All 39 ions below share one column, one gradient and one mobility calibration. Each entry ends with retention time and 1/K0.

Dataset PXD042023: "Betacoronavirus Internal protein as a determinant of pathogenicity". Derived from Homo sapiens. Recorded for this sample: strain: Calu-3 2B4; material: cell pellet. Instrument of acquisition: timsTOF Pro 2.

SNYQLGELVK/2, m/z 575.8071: 32.0 min, 1/K0 0.886
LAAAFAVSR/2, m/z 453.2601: 26.5 min, 1/K0 0.797
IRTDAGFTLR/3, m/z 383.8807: 24.6 min, 1/K0 0.739
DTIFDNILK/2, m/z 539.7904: 47.4 min, 1/K0 0.844
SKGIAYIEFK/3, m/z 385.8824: 29.0 min, 1/K0 0.713
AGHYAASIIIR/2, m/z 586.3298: 24.2 min, 1/K0 0.903
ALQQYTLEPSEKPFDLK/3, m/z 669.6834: 38.4 min, 1/K0 0.932
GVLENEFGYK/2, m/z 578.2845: 32.9 min, 1/K0 0.900
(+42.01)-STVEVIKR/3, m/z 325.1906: 18.8 min, 1/K0 0.713
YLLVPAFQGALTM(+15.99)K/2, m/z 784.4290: 47.0 min, 1/K0 1.054
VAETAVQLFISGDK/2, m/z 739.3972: 43.1 min, 1/K0 1.048
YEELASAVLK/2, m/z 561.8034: 33.6 min, 1/K0 0.878
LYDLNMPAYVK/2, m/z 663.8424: 40.5 min, 1/K0 0.995
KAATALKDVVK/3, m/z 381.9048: 12.7 min, 1/K0 0.725
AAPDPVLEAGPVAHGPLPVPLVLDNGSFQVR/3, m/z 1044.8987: 51.5 min, 1/K0 1.134
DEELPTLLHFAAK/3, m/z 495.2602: 43.7 min, 1/K0 0.829
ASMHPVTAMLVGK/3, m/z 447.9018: 29.7 min, 1/K0 0.797
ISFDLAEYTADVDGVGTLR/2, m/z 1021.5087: 50.5 min, 1/K0 1.202
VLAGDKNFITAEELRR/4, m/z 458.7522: 30.0 min, 1/K0 0.803
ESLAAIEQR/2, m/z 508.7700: 32.5 min, 1/K0 0.849
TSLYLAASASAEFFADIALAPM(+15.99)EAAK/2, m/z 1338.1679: 58.4 min, 1/K0 1.453
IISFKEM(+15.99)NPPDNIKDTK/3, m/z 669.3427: 32.2 min, 1/K0 0.964
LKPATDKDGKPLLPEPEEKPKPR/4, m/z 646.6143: 17.7 min, 1/K0 0.912
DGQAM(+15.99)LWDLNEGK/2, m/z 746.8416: 37.3 min, 1/K0 1.028
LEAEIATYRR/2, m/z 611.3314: 20.3 min, 1/K0 0.931
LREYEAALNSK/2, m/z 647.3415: 18.0 min, 1/K0 0.961
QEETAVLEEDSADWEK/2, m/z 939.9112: 36.0 min, 1/K0 1.115
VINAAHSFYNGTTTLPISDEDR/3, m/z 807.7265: 37.6 min, 1/K0 0.944
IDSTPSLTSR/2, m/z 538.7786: 35.3 min, 1/K0 0.879
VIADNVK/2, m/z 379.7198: 11.6 min, 1/K0 0.731
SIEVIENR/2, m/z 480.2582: 21.1 min, 1/K0 0.818
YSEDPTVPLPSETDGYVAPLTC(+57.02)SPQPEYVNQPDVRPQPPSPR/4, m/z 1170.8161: 44.2 min, 1/K0 1.165
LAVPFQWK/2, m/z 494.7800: 41.7 min, 1/K0 0.818
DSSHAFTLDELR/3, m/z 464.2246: 34.8 min, 1/K0 0.786
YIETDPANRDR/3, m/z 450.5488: 13.3 min, 1/K0 0.762
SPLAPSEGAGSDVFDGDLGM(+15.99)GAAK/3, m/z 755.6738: 39.2 min, 1/K0 0.982
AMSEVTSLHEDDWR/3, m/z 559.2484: 29.9 min, 1/K0 0.827
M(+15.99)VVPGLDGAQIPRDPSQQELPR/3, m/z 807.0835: 37.6 min, 1/K0 0.990
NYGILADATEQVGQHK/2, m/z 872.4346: 32.6 min, 1/K0 1.170